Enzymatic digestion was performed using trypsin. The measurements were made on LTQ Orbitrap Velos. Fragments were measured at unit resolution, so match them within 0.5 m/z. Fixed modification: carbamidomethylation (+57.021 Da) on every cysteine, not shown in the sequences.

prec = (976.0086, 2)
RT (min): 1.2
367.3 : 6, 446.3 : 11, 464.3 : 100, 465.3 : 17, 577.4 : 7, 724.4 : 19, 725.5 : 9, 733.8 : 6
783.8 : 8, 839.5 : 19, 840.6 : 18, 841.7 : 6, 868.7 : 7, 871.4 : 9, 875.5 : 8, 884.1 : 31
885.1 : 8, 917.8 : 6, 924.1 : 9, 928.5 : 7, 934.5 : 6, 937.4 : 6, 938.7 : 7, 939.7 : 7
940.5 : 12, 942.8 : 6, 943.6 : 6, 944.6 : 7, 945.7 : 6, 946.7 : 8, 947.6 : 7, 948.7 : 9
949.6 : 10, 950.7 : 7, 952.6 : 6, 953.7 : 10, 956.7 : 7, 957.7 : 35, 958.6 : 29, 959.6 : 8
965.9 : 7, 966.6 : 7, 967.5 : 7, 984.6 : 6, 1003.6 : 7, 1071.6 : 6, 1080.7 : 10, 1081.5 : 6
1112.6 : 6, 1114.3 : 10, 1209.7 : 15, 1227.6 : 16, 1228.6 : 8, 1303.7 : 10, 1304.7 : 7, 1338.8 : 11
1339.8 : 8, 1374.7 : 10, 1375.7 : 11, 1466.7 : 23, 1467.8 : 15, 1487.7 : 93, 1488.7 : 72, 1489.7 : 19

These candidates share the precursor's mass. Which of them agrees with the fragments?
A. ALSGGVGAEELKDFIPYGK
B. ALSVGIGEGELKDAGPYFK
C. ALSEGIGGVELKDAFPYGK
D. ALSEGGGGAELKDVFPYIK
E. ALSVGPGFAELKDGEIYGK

It's A: ALSGGVGAEELKDFIPYGK.

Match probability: 99%
Fragment assignments:
  367.3 y3
  446.3 y4-H2O
  464.3 y4
  465.3 y4 isotope
  577.4 y5
  724.4 y6
  725.5 y6 isotope
  839.5 y7
  871.4 b10
  884.1 y17 2+
  940.5 y18 2+
  949.6 y8-H2O
  950.7 y8-H2O isotope
  966.6 b11-H2O
  984.6 b11
  1080.7 y9
  1081.5 y9 isotope
  1112.6 b12
  1209.7 y10
  1227.6 b13
  1228.6 b13 isotope
  1338.8 y11
  1339.8 y11 isotope
  1374.7 b14
  1466.7 y13
  1467.8 y13 isotope
  1487.7 b15
  1488.7 b15 isotope